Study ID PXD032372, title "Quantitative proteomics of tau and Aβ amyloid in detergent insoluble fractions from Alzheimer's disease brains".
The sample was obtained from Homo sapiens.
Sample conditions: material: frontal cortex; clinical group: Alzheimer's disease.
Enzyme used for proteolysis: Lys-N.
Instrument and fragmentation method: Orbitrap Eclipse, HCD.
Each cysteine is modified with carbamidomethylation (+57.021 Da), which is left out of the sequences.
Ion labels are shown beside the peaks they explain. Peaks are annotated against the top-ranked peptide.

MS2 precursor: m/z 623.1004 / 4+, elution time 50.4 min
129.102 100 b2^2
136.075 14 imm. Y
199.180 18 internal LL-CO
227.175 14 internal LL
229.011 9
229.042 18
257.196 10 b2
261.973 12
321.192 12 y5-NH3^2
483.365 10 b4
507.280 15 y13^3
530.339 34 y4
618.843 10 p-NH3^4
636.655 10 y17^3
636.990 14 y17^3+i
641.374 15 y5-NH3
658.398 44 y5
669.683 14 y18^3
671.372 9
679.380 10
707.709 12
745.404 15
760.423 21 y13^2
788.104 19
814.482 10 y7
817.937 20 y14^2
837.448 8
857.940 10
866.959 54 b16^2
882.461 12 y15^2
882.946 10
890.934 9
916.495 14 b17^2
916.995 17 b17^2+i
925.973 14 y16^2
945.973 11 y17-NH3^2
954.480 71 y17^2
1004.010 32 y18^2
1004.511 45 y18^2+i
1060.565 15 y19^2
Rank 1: KKLLVGSEDYGRDLTGVQNLRK
Match confidence: very high, 99%
Also possible: none in contention
Modifications: none
Molecular formula: C108H185N33O34
Matched intensity: 83%
Bonds covered: 12 of 21
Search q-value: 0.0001
Source protein: Spectrin alpha chain, non-erythrocytic 1 (SPTAN1, Q13813)
Species: Homo sapiens
Measured neutral mass: 2488.372 Da